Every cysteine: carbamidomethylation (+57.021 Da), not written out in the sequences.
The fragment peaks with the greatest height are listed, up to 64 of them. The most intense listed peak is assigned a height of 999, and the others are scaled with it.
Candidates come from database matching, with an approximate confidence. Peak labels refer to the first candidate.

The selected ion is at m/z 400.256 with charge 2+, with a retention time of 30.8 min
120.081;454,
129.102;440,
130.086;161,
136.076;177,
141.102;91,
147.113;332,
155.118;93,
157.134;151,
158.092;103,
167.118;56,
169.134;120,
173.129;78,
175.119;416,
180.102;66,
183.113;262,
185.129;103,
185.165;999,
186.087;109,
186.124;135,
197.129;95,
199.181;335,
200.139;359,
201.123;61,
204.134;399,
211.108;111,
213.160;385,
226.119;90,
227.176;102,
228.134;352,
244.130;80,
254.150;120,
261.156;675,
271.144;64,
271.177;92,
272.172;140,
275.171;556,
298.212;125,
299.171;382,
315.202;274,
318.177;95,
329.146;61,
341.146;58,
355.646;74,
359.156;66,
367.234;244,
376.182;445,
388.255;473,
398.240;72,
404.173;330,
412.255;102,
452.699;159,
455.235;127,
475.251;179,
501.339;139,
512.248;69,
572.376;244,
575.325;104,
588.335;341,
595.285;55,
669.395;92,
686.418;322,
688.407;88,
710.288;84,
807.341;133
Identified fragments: y1-H2O = 129.102, y1-NH3 = 130.086, y1 = 147.113, y2-H2O = 186.124, a2 = 200.139, y2 = 204.134, b2-NH3 = 211.108, b2 = 228.134, a3 = 271.177, y3 = 275.171, int. AII = 298.212, b3 = 299.171, y4 = 388.255, b4 = 412.255, y5 = 501.339, y6 = 572.376, y7-NH3 = 669.395, y7 = 686.418
Candidate peptides: {"INAIIAGK": 0.99}
Share of listed intensity explained: 36% | Bond coverage: 7 of 7 | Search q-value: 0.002 | Neutral mass: 798.497 Da

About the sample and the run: Recorded for this sample: organism: human gut microbiota; material: fecal microbes (stool). The peptides result from digestion with trypsin. Spectra were acquired by HCD fragmentation; the instrument was Orbitrap Fusion.